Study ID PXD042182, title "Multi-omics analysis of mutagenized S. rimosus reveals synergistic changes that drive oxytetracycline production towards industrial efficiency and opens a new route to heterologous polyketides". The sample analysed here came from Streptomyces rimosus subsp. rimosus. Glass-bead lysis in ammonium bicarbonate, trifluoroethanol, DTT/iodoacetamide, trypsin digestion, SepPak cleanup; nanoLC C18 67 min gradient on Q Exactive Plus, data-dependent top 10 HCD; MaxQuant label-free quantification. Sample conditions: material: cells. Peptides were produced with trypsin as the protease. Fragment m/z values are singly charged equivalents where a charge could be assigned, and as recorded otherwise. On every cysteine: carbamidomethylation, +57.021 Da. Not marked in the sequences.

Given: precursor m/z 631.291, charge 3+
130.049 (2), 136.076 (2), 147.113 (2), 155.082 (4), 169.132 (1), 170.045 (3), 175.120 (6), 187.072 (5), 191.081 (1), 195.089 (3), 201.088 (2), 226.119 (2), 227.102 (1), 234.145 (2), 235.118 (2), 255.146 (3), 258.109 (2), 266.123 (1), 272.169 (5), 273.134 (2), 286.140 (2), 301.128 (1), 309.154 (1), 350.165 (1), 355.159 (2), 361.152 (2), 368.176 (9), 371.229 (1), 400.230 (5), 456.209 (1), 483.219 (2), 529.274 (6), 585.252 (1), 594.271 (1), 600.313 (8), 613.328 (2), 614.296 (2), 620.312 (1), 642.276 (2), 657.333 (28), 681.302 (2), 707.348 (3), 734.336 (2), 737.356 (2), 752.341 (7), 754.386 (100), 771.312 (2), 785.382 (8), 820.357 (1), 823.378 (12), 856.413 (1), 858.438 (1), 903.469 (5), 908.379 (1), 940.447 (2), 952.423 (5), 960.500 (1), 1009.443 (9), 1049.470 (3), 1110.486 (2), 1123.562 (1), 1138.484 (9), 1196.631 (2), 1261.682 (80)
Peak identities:
155.08 int. PG
175.12 y1
187.07 int. EG
201.09 int. AE
226.12 int. QP
227.10 int. PE
235.12 int. HP
255.15 y2-NH3
258.11 int. EQ
272.17 y2
350.17 b3-H2O
355.16 int. EQP
368.18 b3
400.23 y3
456.21 int. PESAA
483.22 int. PGAEQ
529.27 y4
585.25 int. PESAAE
594.27 b5
600.31 y5
657.33 y6
681.30 b6
734.34 b7-H2O
737.36 y7-NH3
752.34 b7
754.39 y7
823.38 b8
940.45 y9
952.42 b9
1009.44 b10
1110.49 a11
1138.48 b11
Sequence: MVHPESAAEGEPGAEQPR
How sure: confident
Mods: none | Formula: C78H122N24O29S | Calculated mass: 1890.8530 Da | Cleavages seen: 14 of 17 | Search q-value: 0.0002 | Protein: Coenzyme F420 biosynthesis-associated protein (SRIMR7_17320, A0ABY3Z0T5) | Protein's organism: Streptomyces rimosus | Precursor neutral mass: 1890.851 Da | Order taken from the database: M1-H3, P4-E5